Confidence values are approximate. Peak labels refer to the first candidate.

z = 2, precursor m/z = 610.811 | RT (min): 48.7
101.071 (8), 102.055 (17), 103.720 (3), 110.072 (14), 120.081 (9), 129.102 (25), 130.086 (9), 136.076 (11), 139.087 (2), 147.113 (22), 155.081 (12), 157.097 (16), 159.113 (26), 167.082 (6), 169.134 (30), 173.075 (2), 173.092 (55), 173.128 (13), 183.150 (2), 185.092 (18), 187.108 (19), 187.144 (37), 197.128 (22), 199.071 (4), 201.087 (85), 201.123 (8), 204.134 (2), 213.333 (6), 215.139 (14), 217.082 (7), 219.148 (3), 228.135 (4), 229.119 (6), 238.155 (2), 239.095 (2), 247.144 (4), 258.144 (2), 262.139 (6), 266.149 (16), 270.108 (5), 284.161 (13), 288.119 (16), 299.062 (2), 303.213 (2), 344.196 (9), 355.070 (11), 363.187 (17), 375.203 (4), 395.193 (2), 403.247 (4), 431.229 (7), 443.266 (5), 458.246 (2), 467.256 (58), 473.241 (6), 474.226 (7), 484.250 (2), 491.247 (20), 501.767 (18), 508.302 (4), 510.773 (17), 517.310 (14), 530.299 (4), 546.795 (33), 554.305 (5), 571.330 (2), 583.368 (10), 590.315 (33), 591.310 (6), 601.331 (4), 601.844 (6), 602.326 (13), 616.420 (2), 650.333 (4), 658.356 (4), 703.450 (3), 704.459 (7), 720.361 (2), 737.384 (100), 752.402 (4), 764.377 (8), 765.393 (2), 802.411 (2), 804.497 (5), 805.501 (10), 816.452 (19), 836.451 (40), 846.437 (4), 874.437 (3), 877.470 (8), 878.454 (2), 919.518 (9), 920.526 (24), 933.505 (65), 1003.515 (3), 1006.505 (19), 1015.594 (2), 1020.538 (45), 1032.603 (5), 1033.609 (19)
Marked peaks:
147.113 → y1
262.139 → y2
363.187 → y3
491.247 → y4
590.315 → y5
737.384 → y6
836.451 → y7
933.505 → y8
467.256 → y8²⁺
1020.538 → y9
510.773 → y9²⁺
201.087 → b2
288.119 → b3
129.102 → y1-H2O
130.086 → y1-NH3
473.241 → y4-H2O
720.361 → y6-NH3
458.246 → y8-H2O²⁺
1003.515 → y9-NH3
501.767 → y9-H2O²⁺
270.108 → b3-H2O
173.092 → a2
157.097 → internal-SP-CO
167.082 → internal-SP-H2O
169.134 → internal-PV-CO
185.092 → internal-SP
197.128 → internal-PV
199.071 → internal-ES-H2O
217.082 → internal-ES
219.148 → internal-VF-CO
228.135 → internal-VQ
247.144 → internal-VF
266.149 → internal-SPV-H2O
284.161 → internal-SPV
344.196 → internal-PVF
375.203 → internal-FVQ
431.229 → internal-SPVF
443.266 → internal-PVFV
101.071 → immonium Q
102.055 → immonium E
120.081 → immonium F
Interpretation: AESPVFVQTDK
Posterior probability: 99%
Not ruled out: n/a
Mods: none
Explained intensity: 64%
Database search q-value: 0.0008
Precursor neutral mass: 1219.607 Da
Residues whose order the peaks leave open: A1-E2

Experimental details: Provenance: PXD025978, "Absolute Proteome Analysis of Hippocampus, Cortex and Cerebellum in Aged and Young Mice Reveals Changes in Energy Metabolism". Sample origin: Mus musculus. Conditions of this sample: strain: C57BL/10J; extract: SDS lysate, MED FASP LysC and trypsin digest. Proteins were proteolysed with trypsin. MS instrument: Q Exactive HF | fragmentation: HCD.